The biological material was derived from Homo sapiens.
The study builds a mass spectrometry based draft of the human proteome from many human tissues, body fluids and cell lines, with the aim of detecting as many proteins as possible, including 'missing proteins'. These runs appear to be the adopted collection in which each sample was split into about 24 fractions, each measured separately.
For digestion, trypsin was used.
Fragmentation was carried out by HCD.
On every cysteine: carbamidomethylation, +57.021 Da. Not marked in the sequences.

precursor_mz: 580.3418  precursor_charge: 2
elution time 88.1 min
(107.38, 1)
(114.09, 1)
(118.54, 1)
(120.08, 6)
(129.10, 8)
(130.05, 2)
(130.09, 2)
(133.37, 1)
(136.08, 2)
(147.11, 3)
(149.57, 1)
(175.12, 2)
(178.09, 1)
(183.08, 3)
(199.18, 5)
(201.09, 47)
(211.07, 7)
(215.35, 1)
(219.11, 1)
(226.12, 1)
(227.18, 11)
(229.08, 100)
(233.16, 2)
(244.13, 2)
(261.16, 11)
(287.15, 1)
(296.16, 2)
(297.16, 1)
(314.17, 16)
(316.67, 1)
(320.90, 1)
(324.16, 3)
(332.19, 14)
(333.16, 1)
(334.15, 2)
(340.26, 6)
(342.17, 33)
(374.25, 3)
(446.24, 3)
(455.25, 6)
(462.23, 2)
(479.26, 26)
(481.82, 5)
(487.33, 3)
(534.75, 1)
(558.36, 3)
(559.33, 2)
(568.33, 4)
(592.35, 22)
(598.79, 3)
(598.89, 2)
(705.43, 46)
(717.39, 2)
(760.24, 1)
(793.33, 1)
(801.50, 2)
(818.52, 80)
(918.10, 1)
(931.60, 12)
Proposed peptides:
- [+42.0106]-DAIILIFANK	0.80
- [+42.0106]-DALLLIFANK	0.20
Mass alone cannot separate the I and L versions.
Precursor neutral mass: 1158.669 Da
Assignments (best match): 120.08: immonium F | 129.10: y1-H2O+ | 130.05: a1+ | 130.09: y1-NH3+ | 147.11: y1+ | 199.18: internal II-CO | 201.09: a2+ | 211.07: b2-H2O+ | 219.11: internal FA | 227.18: internal II | 229.08: b2+ | 244.13: y2-NH3+ | 261.16: y2+ | 314.17: a3+ | 324.16: b3-H2O+ | 332.19: y3+ | 333.16: internal FAN | 340.26: internal IIL | 342.17: b3+ | 374.25: internal LIF | 446.24: internal IFAN | 455.25: b4+ | 462.23: y4-NH3+ | 479.26: y4+ | 487.33: internal ILIF | 568.33: b5+ | 592.35: y5+ | 705.43: y6+ | 818.52: y7+ | 931.60: y8+